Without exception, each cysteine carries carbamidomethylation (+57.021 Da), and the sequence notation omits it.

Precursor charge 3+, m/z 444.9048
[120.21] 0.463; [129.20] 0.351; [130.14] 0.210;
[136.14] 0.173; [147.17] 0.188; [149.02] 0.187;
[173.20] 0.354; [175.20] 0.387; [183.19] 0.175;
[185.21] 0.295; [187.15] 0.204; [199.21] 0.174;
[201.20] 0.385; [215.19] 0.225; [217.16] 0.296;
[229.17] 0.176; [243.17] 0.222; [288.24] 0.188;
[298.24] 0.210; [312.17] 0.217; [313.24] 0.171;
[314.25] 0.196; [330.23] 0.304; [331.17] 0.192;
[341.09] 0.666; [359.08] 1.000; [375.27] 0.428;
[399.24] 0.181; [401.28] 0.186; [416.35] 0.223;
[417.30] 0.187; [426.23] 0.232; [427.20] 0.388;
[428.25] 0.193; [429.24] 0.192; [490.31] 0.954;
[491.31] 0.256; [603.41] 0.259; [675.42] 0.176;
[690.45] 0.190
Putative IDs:
1) ISELEASIDSLR 0.99
Chemical formula: C56H97N15O22
Monoisotopic mass: 1331.6933 Da
Precursor mass error: -0.5 ppm
Intensity explained: 35%
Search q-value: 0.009
Residues the ladder does not order: I1-S2, L4-A6
Annotated peaks: a2 173.20; y1 175.20; b2-18 183.19; b2 201.20; y2 288.24; b3-18 312.17; b3 330.23; y3 375.27; y4 490.31; y4 iso1 491.31; y5 603.41; y6 690.45

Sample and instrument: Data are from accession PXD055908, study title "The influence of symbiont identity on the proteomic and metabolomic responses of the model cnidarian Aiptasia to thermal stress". Species: Exaiptasia diaphana. Recorded for this sample: material: host tissue fraction (symbionts removed). The protein sample was treated with trypsin for digestion. Spectra were acquired by HCD fragmentation; the instrument was Orbitrap Fusion Lumos. Fragment masses are of low resolution, good to about 0.5 m/z.